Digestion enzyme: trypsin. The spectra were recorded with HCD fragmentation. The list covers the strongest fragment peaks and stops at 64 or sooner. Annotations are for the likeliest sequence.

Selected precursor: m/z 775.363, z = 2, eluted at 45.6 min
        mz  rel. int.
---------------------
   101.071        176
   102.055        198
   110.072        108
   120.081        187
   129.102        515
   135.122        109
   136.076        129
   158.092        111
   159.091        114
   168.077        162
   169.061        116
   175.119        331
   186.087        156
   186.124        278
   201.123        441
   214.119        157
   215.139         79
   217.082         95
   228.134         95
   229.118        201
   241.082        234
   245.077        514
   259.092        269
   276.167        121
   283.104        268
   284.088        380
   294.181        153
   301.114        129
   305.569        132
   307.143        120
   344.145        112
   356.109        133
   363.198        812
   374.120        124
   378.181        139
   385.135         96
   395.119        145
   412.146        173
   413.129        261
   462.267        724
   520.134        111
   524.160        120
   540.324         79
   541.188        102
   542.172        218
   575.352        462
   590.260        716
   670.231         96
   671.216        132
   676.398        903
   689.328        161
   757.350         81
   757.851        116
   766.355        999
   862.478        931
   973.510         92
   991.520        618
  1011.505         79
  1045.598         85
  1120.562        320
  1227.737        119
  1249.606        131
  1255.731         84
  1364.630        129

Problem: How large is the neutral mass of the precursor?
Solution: A neutral mass of 1548.711 Da follows from (m/z − 1.00728) × 2.

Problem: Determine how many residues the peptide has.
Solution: Residues: 13.

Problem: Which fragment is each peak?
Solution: 175.119 (y1 +R); 276.167 (y2 +T); 363.198 (y3 +S); 462.267 (y4 +V); 575.352 (y5 +I); 676.398 (y6 +T); 862.478 (y7 +W); 991.520 (y8 +E); 1120.562 (y9 +E); 1249.606 (y10 +E); 1364.630 (y11 +D); 186.087 (b2 +QG); 301.114 (b3 +D); 973.510 (y8-H2O); 168.077 (b2-H2O); 169.061 (b2-NH3); 283.104 (b3-H2O); 284.088 (b3-NH3); 412.146 (b4-H2O); 413.129 (b4-NH3); 541.188 (b5-H2O); 542.172 (b5-NH3); 670.231 (b6-H2O); 671.216 (b6-NH3); 101.071 (a1); 158.092 (a2); 766.355 (p-H2O++); 215.139 (internal-TI); 217.082 (internal-DE-CO); 241.082 (internal-EE-H2O); 245.077 (internal-DE); 259.092 (internal-EE); 356.109 (internal-DEE-H2O); 374.120 (internal-DEE); 102.055 (immonium E); 159.091 (immonium W)

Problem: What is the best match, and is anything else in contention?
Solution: QGDEEEWTIVSTR (confidence 99%)